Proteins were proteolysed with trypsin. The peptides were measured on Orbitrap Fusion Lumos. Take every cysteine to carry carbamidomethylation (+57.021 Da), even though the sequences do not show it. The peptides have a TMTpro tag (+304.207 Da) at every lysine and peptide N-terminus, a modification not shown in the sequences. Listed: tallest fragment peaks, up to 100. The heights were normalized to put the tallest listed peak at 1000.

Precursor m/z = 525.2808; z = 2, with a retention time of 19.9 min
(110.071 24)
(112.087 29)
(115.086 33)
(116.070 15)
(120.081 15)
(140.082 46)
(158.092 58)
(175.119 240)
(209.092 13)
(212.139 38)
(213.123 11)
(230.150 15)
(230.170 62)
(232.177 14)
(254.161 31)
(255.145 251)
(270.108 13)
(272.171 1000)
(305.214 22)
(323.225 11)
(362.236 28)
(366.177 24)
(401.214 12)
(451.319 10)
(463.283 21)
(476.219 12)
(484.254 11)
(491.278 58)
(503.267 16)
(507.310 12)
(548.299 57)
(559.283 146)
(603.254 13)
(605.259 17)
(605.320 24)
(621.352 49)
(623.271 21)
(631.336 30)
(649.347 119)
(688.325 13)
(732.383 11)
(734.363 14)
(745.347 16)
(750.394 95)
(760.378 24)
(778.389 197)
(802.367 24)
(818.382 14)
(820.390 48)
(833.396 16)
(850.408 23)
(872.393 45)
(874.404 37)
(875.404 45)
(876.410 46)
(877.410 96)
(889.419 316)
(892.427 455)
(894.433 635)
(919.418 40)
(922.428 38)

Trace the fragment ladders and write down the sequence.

The precursor ion (m/z 525.2808, charge 2+) has a neutral mass of 1048.547 Da.

With water plus a proton (19.018) as the starting point, the y ladder from the C-terminus reads:
y1 175.119: +156.101 = R
y2 272.171: +97.052 = P
y3 401.214: +129.043 = E
y5 559.283: +158.069 = possibly A + S, or G + T (order not shown)
y6 688.325: +129.042 = E
What is left from the last y ion to MH+: 361.23 = G with the terminal +304.21

b-ion series, N-terminus onward, starting at 1.007 (a proton):
b1 362.236: +361.229 = G with the terminal +304.21
b2 491.278: +129.042 = E
b3 548.299: +57.021 = G
b4 649.347: +101.048 = T
b5 778.389: +129.042 = E
Gap from the last b ion to MH+ - H2O: 253.15 = possibly P + R (order not shown)

Matched peptide: GEGTEPR. Calculated mass: 1048.547 Da.

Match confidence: confident
Ions assigned: {"112.087": "immonium R-NH3", "158.092": "y1-NH3", "175.119": "y1", "254.161": "y2-H2O", "255.145": "y2-NH3", "272.171": "y2", "305.214": "whole tag", "362.236": "b1", "401.214": "y3", "463.283": "a2", "484.254": "y4-H2O", "491.278": "b2", "548.299": "b3", "559.283": "y5", "621.352": "a4", "631.336": "b4-H2O", "649.347": "b4", "688.325": "y6", "750.394": "a5", "760.378": "b5-H2O", "778.389": "b5"}